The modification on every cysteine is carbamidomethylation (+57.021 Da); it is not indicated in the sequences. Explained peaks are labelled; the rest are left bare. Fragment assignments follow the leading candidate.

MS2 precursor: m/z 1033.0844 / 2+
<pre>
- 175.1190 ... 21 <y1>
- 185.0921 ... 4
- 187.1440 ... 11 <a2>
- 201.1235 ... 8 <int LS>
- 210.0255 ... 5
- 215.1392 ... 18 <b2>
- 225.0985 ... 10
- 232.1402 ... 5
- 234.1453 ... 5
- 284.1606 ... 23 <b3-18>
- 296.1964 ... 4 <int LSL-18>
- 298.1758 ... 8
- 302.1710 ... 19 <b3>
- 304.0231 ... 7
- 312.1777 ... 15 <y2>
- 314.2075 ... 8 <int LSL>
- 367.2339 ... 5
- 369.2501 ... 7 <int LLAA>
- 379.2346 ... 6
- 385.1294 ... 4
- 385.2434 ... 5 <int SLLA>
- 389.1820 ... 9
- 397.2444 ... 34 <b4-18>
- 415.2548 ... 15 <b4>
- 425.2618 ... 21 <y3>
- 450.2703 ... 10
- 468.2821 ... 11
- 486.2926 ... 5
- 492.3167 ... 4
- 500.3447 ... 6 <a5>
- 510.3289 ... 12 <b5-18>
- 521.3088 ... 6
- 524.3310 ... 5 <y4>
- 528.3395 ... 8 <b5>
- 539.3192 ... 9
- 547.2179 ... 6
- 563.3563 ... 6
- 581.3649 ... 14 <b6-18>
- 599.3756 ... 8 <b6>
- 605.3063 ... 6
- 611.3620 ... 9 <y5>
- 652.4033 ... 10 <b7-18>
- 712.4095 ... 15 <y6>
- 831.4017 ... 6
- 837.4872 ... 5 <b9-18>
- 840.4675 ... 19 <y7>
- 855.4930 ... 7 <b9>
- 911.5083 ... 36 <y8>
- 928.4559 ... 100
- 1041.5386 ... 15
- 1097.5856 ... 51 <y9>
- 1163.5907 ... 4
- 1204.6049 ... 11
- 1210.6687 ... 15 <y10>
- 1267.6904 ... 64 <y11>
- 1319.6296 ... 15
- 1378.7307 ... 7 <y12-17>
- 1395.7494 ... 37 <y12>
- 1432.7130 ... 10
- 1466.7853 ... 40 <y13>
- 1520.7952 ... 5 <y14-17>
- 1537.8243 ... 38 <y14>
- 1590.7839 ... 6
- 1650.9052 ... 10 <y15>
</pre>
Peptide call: TLSLLAAQGLWAQTSVLHR
Estimated probability: 99%
Mods: none
Monoisotopic mass: 2064.1480 Da
Mass error: +3.0 ppm
Backbone bonds with an ion: 17 of 18
Protein: NACHT, LRR and PYD domains-containing protein 2 (NLRP2, Q9NX02)
Protein's organism: Homo sapiens
Observed mass: 2064.154 Da
Residues whose order the peaks leave open: T1-L2
Likely also present: TTLCGTLDYLPPEMIEGR (2+), giving y2 232.14, y5 605.31, y7 831.40, y8 928.46, y9 1041.54, y10 1204.60, y11 1319.63, y12 1432.71, y14 1590.78

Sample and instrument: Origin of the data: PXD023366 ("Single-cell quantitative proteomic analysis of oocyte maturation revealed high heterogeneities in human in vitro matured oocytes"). Taxonomy: Homo sapiens. Sample conditions: material: oocyte (single cell); time: metaphase II; treatment: in vivo maturation. Proteins were digested with trypsin. Fragmentation was carried out by HCD, with Q Exactive HF as the instrument.